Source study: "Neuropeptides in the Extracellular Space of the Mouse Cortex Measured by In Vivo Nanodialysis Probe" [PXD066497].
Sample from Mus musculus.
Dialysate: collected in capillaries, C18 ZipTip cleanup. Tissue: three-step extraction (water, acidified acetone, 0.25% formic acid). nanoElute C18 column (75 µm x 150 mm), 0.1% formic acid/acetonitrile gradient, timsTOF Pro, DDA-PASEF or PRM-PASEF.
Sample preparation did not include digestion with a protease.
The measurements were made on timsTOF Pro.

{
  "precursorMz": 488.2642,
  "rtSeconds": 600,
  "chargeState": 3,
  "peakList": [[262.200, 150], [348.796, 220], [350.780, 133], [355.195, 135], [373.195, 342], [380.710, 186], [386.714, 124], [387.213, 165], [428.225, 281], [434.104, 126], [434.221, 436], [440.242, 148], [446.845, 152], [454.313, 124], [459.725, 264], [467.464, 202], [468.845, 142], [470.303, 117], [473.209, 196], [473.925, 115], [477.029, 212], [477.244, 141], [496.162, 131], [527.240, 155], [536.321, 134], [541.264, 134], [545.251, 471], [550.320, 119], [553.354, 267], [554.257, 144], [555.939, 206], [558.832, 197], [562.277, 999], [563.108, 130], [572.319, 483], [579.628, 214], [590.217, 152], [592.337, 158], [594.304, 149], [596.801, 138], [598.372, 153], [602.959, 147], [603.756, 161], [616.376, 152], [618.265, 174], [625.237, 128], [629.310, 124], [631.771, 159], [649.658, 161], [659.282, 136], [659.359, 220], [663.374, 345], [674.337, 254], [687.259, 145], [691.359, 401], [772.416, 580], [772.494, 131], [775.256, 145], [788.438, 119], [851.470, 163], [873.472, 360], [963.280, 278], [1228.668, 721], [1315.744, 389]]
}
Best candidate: FSNKITPIQSKEA
Conf.: 0.99
Modifications: none
Elemental formula: C65H107N17O21
Precursor mass error: -8.2 ppm
Explained intensity: 36%
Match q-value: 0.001
Protein match: Adenylate kinase 4, mitochondrial (Ak4, Q9WUR9)
Protein positions: 210-222
Matched peaks: 386.714 [y7^2+] | 428.225 [y8-18^2+] | 434.221 [y4] | 477.244 [b4] | 545.251 [y5-17] | 562.277 [y5] | 572.319 [b5-18] | 772.416 [y7] | 788.438 [b7] | 873.472 [y8] | 1228.668 [y11] | 1315.744 [y12]